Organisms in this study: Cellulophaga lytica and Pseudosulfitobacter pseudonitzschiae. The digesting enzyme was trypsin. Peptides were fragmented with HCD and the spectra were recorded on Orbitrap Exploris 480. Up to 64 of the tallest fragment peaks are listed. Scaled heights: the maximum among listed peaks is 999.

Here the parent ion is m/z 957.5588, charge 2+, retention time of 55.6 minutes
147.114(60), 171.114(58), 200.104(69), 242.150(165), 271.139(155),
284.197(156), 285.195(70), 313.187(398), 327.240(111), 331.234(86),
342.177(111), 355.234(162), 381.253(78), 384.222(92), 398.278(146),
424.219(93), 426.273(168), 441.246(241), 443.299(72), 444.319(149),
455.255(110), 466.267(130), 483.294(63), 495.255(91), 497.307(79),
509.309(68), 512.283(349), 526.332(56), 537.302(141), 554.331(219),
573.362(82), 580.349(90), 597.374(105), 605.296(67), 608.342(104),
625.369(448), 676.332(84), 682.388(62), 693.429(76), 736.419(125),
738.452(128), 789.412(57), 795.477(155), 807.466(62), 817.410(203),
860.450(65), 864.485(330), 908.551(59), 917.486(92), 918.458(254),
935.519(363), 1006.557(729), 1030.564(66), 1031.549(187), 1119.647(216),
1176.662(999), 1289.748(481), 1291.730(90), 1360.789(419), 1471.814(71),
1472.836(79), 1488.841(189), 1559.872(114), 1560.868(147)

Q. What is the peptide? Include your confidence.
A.
#1 IGIAAQALGIAAGAYELALK [firm]

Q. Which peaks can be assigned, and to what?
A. 147.114 y1, 171.114 b2, 200.104 int AQ, 242.150 int GIA, 271.139 int AAQ, 284.197 b3, 313.187 int QAL, 327.240 a4, 331.234 y3, 342.177 int AAQA, 355.234 b4, 398.278 a5, 426.273 b5, 444.319 y4, 526.332 a6, 537.302 b6-NH3, 554.331 b6, 573.362 y5, 597.374 a7, 608.342 b7-NH3, 625.369 b7, 736.419 y6, 738.452 b8, 795.477 b9, 807.466 y7, 864.485 y8, 908.551 b10, 935.519 y9, 1006.557 y10, 1119.647 y11, 1176.662 y12, 1289.748 y13, 1360.789 y14, 1471.814 y15-NH3, 1488.841 y15, 1559.872 y16, 1560.868 y16 M+1

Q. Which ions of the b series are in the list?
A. b2, b3, b4, b5, b6, b7, b8, b9 and b10.

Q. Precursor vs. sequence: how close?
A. The calculated m/z equals 957.5566; accordingly, the error equals +2.3 ppm.

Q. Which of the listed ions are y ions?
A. y1, y3, y4, y5, y6, y7, y8, y9, y10, y11, y12, y13, y14, y15 and y16.